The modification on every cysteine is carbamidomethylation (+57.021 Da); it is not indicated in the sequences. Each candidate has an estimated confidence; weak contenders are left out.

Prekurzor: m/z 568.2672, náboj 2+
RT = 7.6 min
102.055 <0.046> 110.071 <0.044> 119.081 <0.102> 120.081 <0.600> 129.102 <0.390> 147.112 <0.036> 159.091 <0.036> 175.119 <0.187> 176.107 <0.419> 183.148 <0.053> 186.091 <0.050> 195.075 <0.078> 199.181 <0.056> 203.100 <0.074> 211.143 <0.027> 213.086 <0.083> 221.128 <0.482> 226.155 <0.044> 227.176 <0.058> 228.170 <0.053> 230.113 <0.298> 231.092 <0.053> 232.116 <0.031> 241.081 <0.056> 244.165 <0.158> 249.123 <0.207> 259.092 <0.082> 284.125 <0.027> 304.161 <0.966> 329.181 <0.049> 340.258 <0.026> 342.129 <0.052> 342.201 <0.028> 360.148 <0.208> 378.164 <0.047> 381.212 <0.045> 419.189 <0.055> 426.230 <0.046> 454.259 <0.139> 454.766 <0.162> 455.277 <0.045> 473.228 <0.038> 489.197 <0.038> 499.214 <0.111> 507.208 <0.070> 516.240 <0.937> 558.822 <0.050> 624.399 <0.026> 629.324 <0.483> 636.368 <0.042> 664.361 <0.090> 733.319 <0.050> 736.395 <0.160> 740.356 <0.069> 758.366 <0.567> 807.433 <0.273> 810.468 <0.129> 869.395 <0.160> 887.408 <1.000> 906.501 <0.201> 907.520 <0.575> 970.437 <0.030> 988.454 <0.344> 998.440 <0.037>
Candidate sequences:
1. FTEELPDER: confident
Modified residues: none | Elemental formula: C49H74N12O19 | Calculated mass: 1134.5193 Da | Precursor error: +0.5 ppm | Explained intensity: 60% | Bonds covered: 8 of 8 | Measured neutral mass: 1134.520 Da | Residues the ladder does not order: none
Assignments: 102.055 -> imm E | 120.081 -> imm F | 175.119 -> y1 | 183.148 -> int. LP-CO | 211.143 -> int. LP | 213.086 -> int. PD | 221.128 -> a2 | 241.081 -> int. EE-H2O | 249.123 -> b2 | 259.092 -> int. EE | 304.161 -> y2 | 342.129 -> int. PDE | 378.164 -> b3 | 419.189 -> y3 | 489.197 -> b4-H2O | 499.214 -> y4-NH3 | 507.208 -> b4 | 516.240 -> y4 | 629.324 -> y5 | 740.356 -> y6-H2O | 758.366 -> y6 | 869.395 -> y7-H2O | 887.408 -> y7 | 970.437 -> y8-H2O | 988.454 -> y8

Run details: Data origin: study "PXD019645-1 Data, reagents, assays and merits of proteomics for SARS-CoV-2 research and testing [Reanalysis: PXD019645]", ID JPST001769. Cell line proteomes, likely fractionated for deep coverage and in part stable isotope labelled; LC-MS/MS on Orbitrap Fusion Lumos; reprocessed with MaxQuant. Protein digestion was performed with trypsin. Tandem mass spectra were obtained on Orbitrap Fusion Lumos.